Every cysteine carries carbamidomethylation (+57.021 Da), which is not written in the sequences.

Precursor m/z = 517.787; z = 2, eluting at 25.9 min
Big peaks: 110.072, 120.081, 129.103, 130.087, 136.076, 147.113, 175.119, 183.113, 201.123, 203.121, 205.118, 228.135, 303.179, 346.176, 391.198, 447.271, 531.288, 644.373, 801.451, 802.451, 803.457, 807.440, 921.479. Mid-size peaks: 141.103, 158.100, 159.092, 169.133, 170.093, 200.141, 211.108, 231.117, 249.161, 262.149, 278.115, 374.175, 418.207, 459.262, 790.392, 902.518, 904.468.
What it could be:
  INYLLDQR: 99%
Modifications: none | Calculated monoisotopic mass: 1033.5556 Da | Intensity explained: 50% | Backbone bonds with an ion: 7 of 7 | Observed mass: 1033.559 Da | Order taken from the database: none
Matched peaks:
immonium Y	136.076
y1	175.119
a2	200.141
b2-NH3	211.108
b2	228.135
internal NY	278.115
y2	303.179
b3-NH3	374.175
b3	391.198
y3	418.207
y4	531.288
y5	644.373
y6	807.440
y7	921.479

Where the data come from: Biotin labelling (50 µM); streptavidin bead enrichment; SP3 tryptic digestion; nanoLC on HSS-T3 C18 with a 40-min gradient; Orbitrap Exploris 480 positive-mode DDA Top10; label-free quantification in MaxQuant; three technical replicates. Experimental condition: organism: Plasmodium falciparum; strain: NF54; extract: streptavidin pull-down of biotinylated proteins; method: nanoLC-MS/MS Orbitrap Exploris 480 DDA positive mode. Proteins were subjected to digestion with trypsin. The fragmentation method was HCD.